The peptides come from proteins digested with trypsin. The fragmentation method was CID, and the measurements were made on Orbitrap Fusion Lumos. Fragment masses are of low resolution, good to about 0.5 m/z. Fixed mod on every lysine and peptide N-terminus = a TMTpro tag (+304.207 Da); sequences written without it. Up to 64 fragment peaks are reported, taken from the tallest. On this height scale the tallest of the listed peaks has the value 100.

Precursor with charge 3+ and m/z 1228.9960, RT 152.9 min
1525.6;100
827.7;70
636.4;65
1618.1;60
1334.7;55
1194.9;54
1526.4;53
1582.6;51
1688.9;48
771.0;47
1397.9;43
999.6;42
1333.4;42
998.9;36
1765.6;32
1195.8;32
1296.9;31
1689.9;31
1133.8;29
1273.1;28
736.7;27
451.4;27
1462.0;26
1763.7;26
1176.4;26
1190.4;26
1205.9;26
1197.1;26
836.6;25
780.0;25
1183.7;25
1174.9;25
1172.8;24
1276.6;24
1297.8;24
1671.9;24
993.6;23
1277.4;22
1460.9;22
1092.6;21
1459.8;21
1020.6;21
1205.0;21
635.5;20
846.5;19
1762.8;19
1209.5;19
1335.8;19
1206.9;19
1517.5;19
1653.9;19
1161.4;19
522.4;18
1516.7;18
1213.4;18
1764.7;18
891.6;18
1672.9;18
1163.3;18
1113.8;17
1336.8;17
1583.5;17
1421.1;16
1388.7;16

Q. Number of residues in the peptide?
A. Number of residues: 26.

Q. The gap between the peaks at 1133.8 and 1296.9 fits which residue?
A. Observed difference: 163.1. Matching residue: tyrosine (Y). Residue mass: 163.1.

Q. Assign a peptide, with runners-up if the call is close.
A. {"SEDPLFVLEHSLPIDTQYYLEQQLAK": "99%"}

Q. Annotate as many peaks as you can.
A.
451.4,y1
522.4,y2
635.5,y3
636.4,b3
736.7,b10++
780.0,b11++
827.7,y18+++
836.6,b12++
846.5,b5
891.6,y5
993.6,b6
998.9,b15++ or y14-H2O++
1020.6,y6
1092.6,b7
1113.8,b17++
1133.8,y7
1176.4,y17++
1194.9,b18++
1296.9,y8
1297.8,y8 iso1
1333.4,b20++
1334.7,b9
1335.8,b9 iso1
1397.9,b21++
1459.8,y9
1460.9,y9 iso1
1462.0,b22++
1525.6,y23++
1582.6,b24++
1618.1,b25++
1688.9,y11
1689.9,y11 iso1

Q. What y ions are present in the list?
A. y1, y2, y3, y5, y6, y7, y8, y9, y11, y17, y18 and y23.